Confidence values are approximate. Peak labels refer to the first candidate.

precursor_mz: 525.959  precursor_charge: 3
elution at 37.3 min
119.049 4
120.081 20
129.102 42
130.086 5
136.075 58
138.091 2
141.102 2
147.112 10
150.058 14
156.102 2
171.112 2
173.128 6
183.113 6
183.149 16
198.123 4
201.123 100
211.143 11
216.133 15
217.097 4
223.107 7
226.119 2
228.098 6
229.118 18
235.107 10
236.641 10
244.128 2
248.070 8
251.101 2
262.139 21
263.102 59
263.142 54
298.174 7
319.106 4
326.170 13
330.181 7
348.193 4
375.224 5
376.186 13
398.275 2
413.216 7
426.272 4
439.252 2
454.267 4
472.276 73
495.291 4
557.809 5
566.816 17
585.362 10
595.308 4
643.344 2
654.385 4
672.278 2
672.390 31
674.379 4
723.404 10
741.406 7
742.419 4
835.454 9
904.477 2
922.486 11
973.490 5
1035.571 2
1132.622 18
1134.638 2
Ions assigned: 147.112 y_1; 262.139 y_2; 375.224 y_3; 472.276 y_4; 236.641 y_4++; 585.362 y_5; 672.390 y_6; 835.454 y_7; 922.486 y_8; 1035.571 y_9; 1132.622 y_10; 566.816 y_10++; 674.379 y_12++; 229.118 b_2; 654.385 b_6; 741.406 b_7; 904.477 b_8; 129.102 y_1-H2O; 130.086 y_1-NH3; 244.128 y_2-H2O; 454.267 y_4-H2O; 557.809 y_10-H2O++; 723.404 b_7-H2O; 973.490 b_9-H2O; 201.123 a_2; 183.149 int. PL-CO; 198.123 int. SK-H2O; 211.143 int. PL; 216.133 int. SK; 223.107 int. SY-CO; 251.101 int. SY; 298.174 int. PLS; 326.170 int. PID; 426.272 int. LSKP; 439.252 int. LPID; 136.075 imm Y
Candidate peptides:
* DLSKPLSYSLPIDK	0.99
Share of listed intensity explained: 69% | Cleavages seen: 11 of 13 | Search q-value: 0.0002 | Precursor neutral mass: 1574.855 Da | Order taken from the database: D1-L2, S3-K4

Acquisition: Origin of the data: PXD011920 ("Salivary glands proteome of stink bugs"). Sample details: material: salivary glands (mature females); extract: soluble protein, trypsin digest. For digestion, trypsin was used. Spectra were acquired on Q Exactive Plus.